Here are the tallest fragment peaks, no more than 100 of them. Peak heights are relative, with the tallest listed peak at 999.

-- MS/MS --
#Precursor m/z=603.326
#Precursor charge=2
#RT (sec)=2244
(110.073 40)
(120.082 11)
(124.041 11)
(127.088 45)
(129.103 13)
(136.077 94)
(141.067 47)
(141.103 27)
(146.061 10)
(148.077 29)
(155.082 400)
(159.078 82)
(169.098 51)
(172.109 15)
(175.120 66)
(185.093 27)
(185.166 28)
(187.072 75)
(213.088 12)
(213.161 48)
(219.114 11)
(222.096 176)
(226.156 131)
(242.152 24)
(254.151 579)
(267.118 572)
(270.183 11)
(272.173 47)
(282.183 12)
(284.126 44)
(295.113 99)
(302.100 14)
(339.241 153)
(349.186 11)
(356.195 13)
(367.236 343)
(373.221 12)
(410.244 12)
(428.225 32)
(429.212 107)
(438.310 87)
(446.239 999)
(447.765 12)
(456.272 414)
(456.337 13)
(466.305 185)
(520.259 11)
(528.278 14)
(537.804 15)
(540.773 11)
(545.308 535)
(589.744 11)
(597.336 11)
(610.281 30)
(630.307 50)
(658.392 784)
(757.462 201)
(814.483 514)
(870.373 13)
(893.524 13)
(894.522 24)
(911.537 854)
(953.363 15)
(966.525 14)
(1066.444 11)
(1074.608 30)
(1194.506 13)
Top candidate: MYPGVLVPSSR (confidence 0.99)
Modifications: none
Elemental formula: C54H88N14O15S
Matched intensity: 83%
Backbone bonds with an ion: 9 of 10
Protein match: Arylsulfatase A (ARSA, P15289)
Measured neutral mass: 1204.637 Da
Order not shown by the fragments: none
Identified fragments: 127.088 int PG-CO, 136.077 Imm-Y, 155.082 int PG, 175.120 y1, 185.093 int PS, 185.166 int VL-CO, 213.161 int VL, 254.151 int PGV, 267.118 a2, 270.183 int GVL, 295.113 b2, 349.186 y3, 367.236 int PGVL, 428.225 y4-H2O, 429.212 y4-NH3, 446.239 y4, 456.272 y9^2+, 466.305 int PGVLV, 528.278 y5-NH3, 537.804 y10^2+, 545.308 y5, 658.392 y6, 757.462 y7, 814.483 y8, 893.524 y9-H2O, 911.537 y9, 1074.608 y10

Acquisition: Biological source: Homo sapiens. Which fragmentation method? HCD.